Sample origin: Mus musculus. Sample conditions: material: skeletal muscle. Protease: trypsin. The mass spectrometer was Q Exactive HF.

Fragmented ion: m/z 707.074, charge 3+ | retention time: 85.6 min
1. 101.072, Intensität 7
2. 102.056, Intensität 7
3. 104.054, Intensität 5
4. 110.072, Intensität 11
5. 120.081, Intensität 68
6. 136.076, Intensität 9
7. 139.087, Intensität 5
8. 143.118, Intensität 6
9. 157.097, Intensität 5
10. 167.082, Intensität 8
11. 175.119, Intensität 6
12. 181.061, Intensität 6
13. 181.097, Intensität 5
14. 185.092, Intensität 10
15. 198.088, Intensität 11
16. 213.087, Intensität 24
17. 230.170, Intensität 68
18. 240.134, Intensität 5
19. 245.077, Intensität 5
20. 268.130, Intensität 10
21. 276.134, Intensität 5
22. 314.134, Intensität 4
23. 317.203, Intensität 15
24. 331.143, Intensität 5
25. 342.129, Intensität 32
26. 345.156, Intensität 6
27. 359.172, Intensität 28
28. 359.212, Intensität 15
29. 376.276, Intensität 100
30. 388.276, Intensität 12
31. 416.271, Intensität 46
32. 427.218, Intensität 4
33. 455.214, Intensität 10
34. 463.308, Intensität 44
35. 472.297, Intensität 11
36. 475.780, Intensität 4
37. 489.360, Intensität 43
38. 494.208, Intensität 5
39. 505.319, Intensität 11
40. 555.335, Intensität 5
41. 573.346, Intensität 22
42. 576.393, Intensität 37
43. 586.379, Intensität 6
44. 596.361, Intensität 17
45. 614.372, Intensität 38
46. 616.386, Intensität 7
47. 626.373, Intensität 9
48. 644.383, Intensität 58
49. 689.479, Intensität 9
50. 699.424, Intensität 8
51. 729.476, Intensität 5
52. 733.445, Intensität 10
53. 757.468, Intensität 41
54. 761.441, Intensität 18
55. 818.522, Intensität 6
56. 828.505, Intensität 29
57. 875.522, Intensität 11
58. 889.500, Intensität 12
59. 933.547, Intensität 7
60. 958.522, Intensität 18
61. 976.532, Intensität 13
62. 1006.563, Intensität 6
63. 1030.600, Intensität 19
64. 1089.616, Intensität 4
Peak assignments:
y1 +K(+229.16)	376.276
y2 +S	463.308
y3 +L	576.393
y4 +I	689.479
y5 +E	818.522
y6 +D	933.547
y7 +P	1030.600
b1 +(+229.16)-S	317.203
b2 +V	416.271
b4 +PT	614.372
b5 +F	761.441
b6 +Q	889.500
b7 +S	976.532
b8 +L	1089.616
b4-H2O	596.361
b7-H2O	958.522
a2	388.276
a4	586.379
a5	733.445
int PD-CO	185.092
int PD	213.087
int DE	245.077
int FQ	276.134
int PDE	342.129
int LPDE	455.214
imm. Q	101.072
imm. E	102.056
imm. F	120.081
tag ion	230.170
Candidate peptides:
  (+229.16)-SVPTFQSLPDEILSK(+229.16) - near certain
Molecular formula: C91[13C]8H161N19[15N]2O29; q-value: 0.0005; Order not shown by the fragments: P3-T4